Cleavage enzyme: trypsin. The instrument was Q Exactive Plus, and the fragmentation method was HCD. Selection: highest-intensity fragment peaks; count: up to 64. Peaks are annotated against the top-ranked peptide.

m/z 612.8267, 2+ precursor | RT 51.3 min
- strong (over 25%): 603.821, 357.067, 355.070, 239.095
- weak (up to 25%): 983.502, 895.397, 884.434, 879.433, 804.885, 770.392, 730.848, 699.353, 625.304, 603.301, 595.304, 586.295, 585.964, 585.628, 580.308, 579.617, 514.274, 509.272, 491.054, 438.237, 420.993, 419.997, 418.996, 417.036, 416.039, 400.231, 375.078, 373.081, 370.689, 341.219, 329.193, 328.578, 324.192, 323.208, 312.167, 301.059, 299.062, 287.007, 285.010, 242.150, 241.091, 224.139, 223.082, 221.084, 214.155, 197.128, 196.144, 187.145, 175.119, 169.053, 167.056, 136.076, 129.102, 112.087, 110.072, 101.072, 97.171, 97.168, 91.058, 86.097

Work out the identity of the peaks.
86.097 (L/I immonium), 101.072 (a1), 112.087 (R-NH3 immonium), 175.119 (y1), 214.155 (a2), 224.139 (b2-H2O), 242.150 (b2), 312.167 (y3-NH3), 323.208 (b3-H2O), 324.192 (b3-NH3), 329.193 (y3), 341.219 (b3), 400.231 (y4), 438.237 (b4-NH3), 509.272 (b5-NH3), 514.274 (y5), 603.821 (prec-H2O^2), 625.304 (y6-NH3), 699.353 (y7), 770.392 (y8), 879.433 (b9-NH3), 884.434 (y9), 983.502 (y10)

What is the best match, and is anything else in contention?
QLVNAGQNAPGR
Posterior probability: 99%

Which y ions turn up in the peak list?
y1, y3, y4, y5, y7, y8, y9 and y10.

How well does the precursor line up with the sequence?
The deviation from the calculated m/z of 612.8258 is +1.4 ppm.